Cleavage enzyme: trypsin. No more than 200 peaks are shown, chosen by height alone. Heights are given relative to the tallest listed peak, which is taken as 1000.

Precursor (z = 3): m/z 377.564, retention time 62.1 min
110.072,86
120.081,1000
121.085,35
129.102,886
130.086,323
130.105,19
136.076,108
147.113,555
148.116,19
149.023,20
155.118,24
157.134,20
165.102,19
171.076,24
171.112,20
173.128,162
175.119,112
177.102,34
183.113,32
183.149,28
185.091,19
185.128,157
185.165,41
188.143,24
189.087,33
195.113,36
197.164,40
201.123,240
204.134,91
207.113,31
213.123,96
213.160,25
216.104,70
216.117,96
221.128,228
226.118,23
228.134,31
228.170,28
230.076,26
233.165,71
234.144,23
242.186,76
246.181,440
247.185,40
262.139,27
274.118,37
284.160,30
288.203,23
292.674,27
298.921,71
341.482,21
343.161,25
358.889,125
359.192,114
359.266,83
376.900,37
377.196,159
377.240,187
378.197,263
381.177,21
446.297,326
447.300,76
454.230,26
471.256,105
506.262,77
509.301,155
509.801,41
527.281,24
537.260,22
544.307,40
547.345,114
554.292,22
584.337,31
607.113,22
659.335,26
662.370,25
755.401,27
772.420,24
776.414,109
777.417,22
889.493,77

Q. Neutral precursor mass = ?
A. 1129.670 Da, which is the difference m/z − 1.00728 multiplied by 3.

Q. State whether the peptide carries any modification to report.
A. No, none to report.

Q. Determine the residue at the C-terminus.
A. K (lysine).

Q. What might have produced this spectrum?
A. IKLNDTTVVK (firm, 99%)

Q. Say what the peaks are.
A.
129.102  y1-H2O
130.086  y1-NH3
130.105  y1-H2O isotope
147.113  y1
148.116  y1 isotope
173.128  y3++
228.170  y2-H2O
242.186  b2
246.181  y2
247.185  y2 isotope
284.160  b5-NH3++
292.674  b5++
343.161  int. LND
446.297  y4
447.300  y4 isotope
471.256  int. KLND
509.301  y9++
509.801  y9++ isotope
547.345  y5
584.337  b5
662.370  y6
776.414  y7
777.417  y7 isotope
889.493  y8

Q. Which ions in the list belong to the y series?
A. y1, y2, y3, y4, y5, y6, y7, y8 and y9.

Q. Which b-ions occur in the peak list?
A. b2 and b5.

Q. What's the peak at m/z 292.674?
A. The ion b5++ accounts for m/z 292.674: the first 5 residues (IKLND), charge 2+.